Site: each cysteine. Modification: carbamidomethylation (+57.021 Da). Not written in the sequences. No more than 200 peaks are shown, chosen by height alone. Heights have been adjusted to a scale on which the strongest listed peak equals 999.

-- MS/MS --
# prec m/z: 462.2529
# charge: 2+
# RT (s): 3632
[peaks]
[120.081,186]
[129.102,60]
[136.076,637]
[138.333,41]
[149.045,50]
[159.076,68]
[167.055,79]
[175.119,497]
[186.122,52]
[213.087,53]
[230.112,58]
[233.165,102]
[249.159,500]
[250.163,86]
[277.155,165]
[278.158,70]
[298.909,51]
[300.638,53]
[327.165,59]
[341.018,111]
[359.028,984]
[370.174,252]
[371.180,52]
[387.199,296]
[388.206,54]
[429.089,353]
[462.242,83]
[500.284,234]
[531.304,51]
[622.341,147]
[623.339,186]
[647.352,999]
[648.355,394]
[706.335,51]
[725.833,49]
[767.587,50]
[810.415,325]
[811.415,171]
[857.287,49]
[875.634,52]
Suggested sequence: IYFLPDR, 99%
Matched intensity: 64% | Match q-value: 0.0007 | Organism: Mus musculus | Neutral mass: 922.491 Da | Residues the ladder does not order: P5-D6
Annotation:
| m/z | ion |
|---|---|
| 175.119 | y1 |
| 387.199 | y3 |
| 500.284 | y4 |
| 647.352 | y5 |
| 810.415 | y6 |
| 277.155 | b2 |
| 370.174 | y3-NH3 |
| 249.159 | a2 |
| 213.087 | internal PD |
| 120.081 | F immonium |
| 136.076 | Y immonium |
| 250.163 | a2 isotope |
| 278.158 | b2 isotope |
| 371.180 | y3-NH3 isotope |
| 388.206 | y3 isotope |
| 648.355 | y5 isotope |
| 811.415 | y6 isotope |

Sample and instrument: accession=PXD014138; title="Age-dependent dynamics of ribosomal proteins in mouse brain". The material is from Mus musculus. The sample: strain: CD-1 IGS. Proteins were proteolysed with trypsin. The experiment used Orbitrap Fusion as its mass spectrometer.